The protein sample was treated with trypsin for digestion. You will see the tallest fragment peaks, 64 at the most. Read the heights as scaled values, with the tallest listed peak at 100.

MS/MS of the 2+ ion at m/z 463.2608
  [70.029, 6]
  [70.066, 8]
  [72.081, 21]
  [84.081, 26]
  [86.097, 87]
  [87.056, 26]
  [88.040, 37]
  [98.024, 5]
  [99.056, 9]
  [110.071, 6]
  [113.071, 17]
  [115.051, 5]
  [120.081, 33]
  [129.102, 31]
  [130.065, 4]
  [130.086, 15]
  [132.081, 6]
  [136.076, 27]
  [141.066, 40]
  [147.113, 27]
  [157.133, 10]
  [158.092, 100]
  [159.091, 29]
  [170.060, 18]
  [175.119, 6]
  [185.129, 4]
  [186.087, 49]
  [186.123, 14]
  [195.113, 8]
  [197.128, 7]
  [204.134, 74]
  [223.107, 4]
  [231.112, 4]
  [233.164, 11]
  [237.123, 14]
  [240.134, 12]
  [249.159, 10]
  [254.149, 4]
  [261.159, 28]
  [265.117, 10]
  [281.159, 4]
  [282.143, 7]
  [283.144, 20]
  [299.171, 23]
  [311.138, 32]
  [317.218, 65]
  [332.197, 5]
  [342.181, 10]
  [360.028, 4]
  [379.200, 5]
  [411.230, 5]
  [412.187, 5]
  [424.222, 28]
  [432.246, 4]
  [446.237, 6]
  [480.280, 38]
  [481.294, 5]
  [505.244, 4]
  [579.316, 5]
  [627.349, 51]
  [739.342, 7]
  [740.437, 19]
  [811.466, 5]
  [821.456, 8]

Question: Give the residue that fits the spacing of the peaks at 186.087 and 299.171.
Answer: The residue mass of leucine or isoleucine (L/I) is 113.084, which matches the gap of 113.084.

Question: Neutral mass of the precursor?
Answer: The calculation (m/z − 1.00728) × 2 returns 924.507 Da.

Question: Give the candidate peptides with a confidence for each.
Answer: NALFYIGK (99%)

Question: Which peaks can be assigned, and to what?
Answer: a2 (158.092), immonium L/I (86.097), y2 (204.134), y3 (317.218), y5 (627.349), b2 (186.087), y4 (480.280), immonium F (120.081), int FY (311.138), y1-H2O (129.102), int LF (261.159), int LFY (424.222), immonium Y (136.076), y1 (147.113), immonium K-NH3 (84.081), a1 (87.056), b3 (299.171), int FY-CO (283.144), y6 (740.437), y1-NH3 (130.086), y2-H2O (186.123), int LF-CO (233.164), int AL-CO (157.133), b3-NH3 (282.143), b4 (446.237), int ALF (332.197), y7 (811.466), b3-H2O (281.159), int AL (185.129)

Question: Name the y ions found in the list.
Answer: y1, y2, y3, y4, y5, y6 and y7.

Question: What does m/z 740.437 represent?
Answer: Assignment for m/z 740.437: y6, i.e. the last 6 residues (LFYIGK), charge 1+.